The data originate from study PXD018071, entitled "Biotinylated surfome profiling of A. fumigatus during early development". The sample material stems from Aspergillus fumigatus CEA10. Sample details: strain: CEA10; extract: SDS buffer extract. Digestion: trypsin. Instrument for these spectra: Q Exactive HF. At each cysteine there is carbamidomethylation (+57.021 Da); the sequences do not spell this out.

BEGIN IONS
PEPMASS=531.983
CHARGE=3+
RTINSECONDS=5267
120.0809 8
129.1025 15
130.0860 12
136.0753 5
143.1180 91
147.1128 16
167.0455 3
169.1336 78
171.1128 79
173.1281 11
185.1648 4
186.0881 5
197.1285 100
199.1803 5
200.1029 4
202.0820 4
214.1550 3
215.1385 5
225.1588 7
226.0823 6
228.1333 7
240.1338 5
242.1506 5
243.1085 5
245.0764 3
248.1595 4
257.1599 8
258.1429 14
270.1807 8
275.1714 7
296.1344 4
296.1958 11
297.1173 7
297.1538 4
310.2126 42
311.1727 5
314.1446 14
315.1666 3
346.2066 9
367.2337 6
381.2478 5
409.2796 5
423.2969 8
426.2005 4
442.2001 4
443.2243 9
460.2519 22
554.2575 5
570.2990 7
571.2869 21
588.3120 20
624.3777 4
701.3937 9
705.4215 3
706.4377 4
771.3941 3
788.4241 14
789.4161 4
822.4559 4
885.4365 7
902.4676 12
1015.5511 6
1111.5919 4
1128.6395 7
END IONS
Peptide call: AVVPVILNSLQNAQK (prob. 99%)
Modified residues: none
Share of listed intensity explained: 84%
Backbone bonds with an ion: 13 of 14
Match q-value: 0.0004
Taxon: Aspergillus fumigatus
Precursor neutral mass: 1592.927 Da
Residues the ladder does not order: A1-V2
Peak labels: y1-H2O at 129.1025; y1-NH3 at 130.0860; a2 at 143.1180; y1 at 147.1128; int. VP-CO at 169.1336; b2 at 171.1128; int. NA at 186.0881; int. VP at 197.1285; int. AQ at 200.1029; int. NS at 202.0820; int. LQ-CO at 214.1550; int. LN at 228.1333; int. LQ at 242.1506; int. QN at 243.1085; y2-H2O at 257.1599; y2-NH3 at 258.1429; b3 at 270.1807; y2 at 275.1714; int. VVP at 296.1958; int. LNS-H2O at 297.1538; int. PVI at 310.2126; int. QNA at 314.1446; int. LNS at 315.1666; y3 at 346.2066; b4 at 367.2337; int. VPVI at 409.2796; int. PVIL at 423.2969; y4-NH3 at 443.2243; y4 at 460.2519; y5-NH3 at 571.2869; y5 at 588.3120; y6 at 701.3937; y7-NH3 at 771.3941; y7 at 788.4241; y8-NH3 at 885.4365; y8 at 902.4676; y9 at 1015.5511; y10 at 1128.6395